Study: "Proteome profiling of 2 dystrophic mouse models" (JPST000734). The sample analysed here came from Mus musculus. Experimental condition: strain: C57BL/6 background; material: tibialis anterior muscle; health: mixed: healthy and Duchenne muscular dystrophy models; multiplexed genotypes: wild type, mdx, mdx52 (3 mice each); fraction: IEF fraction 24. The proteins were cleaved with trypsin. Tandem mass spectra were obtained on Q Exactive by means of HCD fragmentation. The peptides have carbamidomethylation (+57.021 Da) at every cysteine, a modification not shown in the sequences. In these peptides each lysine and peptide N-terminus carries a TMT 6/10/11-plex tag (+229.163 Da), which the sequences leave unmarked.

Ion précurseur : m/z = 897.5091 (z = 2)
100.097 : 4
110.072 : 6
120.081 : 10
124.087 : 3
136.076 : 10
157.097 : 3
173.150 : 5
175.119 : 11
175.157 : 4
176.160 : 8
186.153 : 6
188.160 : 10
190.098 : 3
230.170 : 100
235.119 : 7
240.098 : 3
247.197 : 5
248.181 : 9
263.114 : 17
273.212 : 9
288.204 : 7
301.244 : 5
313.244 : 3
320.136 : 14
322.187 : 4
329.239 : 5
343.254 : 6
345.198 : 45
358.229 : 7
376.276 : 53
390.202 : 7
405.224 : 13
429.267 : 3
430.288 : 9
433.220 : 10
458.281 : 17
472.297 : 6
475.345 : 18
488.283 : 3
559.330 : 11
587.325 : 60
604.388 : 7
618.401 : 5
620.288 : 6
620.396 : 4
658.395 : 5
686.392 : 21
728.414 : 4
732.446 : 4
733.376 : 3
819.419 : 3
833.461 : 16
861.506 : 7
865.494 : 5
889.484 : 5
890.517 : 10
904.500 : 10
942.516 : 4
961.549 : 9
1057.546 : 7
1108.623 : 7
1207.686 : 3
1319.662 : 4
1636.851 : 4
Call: DLEVFAGTQEVK 0.99
Modifications: only the fixed ones
Calculated mass: 1792.9977 Da
Mass error: +3.3 ppm
Bonds covered: 10 of 11
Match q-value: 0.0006
From protein: Methenyltetrahydrofolate synthase domain-containing protein (Mthfsd, D3Z4L1)
Position in protein: 51-62
Order taken from the database: G7-T8
Annotated peaks:
100.097 : 4 unassigned
110.072 : 6 unassigned
120.081 : 10 imm(F)
124.087 : 3 unassigned
136.076 : 10 unassigned
157.097 : 3 unassigned
173.150 : 5 unassigned
175.119 : 11 unassigned
175.157 : 4 unassigned
176.160 : 8 unassigned
186.153 : 6 unassigned
188.160 : 10 unassigned
190.098 : 3 unassigned
230.170 : 100 whole tag
235.119 : 7 unassigned
240.098 : 3 unassigned
247.197 : 5 unassigned
248.181 : 9 unassigned
263.114 : 17 unassigned
273.212 : 9 unassigned
288.204 : 7 unassigned
301.244 : 5 unassigned
313.244 : 3 unassigned
320.136 : 14 unassigned
322.187 : 4 unassigned
329.239 : 5 unassigned
343.254 : 6 unassigned
345.198 : 45 b1
358.229 : 7 unassigned
376.276 : 53 y1
390.202 : 7 unassigned
405.224 : 13 unassigned
429.267 : 3 unassigned
430.288 : 9 a2
433.220 : 10 unassigned
458.281 : 17 b2
472.297 : 6 unassigned
475.345 : 18 y2
488.283 : 3 unassigned
559.330 : 11 a3
587.325 : 60 b3
604.388 : 7 y3
618.401 : 5 unassigned
620.288 : 6 unassigned
620.396 : 4 unassigned
658.395 : 5 a4
686.392 : 21 b4
728.414 : 4 unassigned
732.446 : 4 y4
733.376 : 3 unassigned
819.419 : 3 unassigned
833.461 : 16 b5
861.506 : 7 unassigned
865.494 : 5 unassigned
889.484 : 5 unassigned
890.517 : 10 y6
904.500 : 10 b6
942.516 : 4 unassigned
961.549 : 9 y7
1057.546 : 7 unassigned
1108.623 : 7 y8
1207.686 : 3 y9
1319.662 : 4 b10
1636.851 : 4 unassigned